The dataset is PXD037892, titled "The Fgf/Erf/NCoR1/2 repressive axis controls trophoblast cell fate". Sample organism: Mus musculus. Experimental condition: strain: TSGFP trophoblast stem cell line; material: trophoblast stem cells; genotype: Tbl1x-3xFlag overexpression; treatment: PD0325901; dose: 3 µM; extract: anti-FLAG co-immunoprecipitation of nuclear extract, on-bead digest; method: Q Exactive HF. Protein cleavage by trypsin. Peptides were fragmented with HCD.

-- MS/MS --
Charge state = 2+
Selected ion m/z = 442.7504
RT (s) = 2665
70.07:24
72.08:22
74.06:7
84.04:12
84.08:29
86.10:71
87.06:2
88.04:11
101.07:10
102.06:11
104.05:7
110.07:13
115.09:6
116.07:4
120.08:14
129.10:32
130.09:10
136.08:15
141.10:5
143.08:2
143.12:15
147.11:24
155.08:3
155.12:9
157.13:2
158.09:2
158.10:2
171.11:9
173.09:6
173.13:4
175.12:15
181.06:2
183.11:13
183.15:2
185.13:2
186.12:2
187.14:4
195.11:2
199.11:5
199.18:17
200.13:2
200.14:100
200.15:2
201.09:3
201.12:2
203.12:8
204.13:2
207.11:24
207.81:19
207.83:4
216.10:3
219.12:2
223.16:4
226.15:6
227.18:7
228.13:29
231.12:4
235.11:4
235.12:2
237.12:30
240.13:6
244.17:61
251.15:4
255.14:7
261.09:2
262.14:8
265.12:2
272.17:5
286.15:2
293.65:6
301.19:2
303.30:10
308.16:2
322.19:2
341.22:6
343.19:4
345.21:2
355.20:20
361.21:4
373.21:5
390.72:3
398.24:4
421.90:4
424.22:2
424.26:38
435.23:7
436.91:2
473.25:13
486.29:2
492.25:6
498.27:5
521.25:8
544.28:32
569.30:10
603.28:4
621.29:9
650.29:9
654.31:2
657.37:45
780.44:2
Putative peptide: NILASNPR - good
Molecular formula: C37H65N13O12
Theoretical neutral mass: 883.4876 Da
Bond coverage: 5 of 7
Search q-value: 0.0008
Measured neutral mass: 883.486 Da
Ion assignments: imm. P at 70.07, imm. L/I at 86.10, a1 at 87.06, y1-NH3 at 158.09, y1 at 175.12, a2 at 200.14, b2 at 228.13, y2-NH3 at 255.14, y2 at 272.17, b3 at 341.22, y4 at 473.25, y5 at 544.28, y6 at 657.37